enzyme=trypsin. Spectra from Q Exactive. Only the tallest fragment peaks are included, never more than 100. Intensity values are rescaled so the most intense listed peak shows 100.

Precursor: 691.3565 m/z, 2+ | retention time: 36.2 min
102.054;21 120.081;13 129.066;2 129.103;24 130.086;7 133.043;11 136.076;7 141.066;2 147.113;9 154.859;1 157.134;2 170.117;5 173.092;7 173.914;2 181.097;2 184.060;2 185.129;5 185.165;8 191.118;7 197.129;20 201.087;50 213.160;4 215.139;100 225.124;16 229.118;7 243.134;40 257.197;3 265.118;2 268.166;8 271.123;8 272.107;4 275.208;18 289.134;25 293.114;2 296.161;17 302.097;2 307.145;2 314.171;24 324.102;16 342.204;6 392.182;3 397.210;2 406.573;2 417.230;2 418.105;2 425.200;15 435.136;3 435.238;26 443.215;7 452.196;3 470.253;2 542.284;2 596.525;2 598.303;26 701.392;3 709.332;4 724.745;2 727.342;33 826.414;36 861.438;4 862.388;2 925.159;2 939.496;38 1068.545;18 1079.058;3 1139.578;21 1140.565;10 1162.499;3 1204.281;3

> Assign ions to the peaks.
147.11 is y1 +K; 275.21 is y2 +K; 435.24 is y3 +C(cam); 598.30 is y4 +Y; 727.34 is y5 +E; 826.41 is y6 +V; 939.50 is y7 +L; 470.25 is y7(2+); 1068.55 is y8 +E; 1139.58 is y9 +A; 243.13 is b2 +EL; 314.17 is b3 +A; 443.22 is b4 +E; 129.10 is y1-H2O; 130.09 is y1-NH3; 257.20 is y2-H2O; 417.23 is y3-H2O; 709.33 is y5-H2O; 225.12 is b2-H2O; 296.16 is b3-H2O; 425.20 is b4-H2O; 102.05 is a1; 215.14 is a2; 157.13 is int LA-CO; 173.09 is int AE-CO; 185.13 is int LA; 185.17 is int LV-CO; 201.09 is int AE; 213.16 is int LV; 229.12 is int VE; 265.12 is int EY-CO; 289.13 is int C(cam)K; 293.11 is int EY; 324.10 is int YC(cam); 342.20 is int ELV; 392.18 is int VEY; 452.20 is int YC(cam)K; 133.04 is imm. C(cam); 136.08 is imm. Y

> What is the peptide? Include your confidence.
* ELAELVEYC(cam)KK (prob. 99%)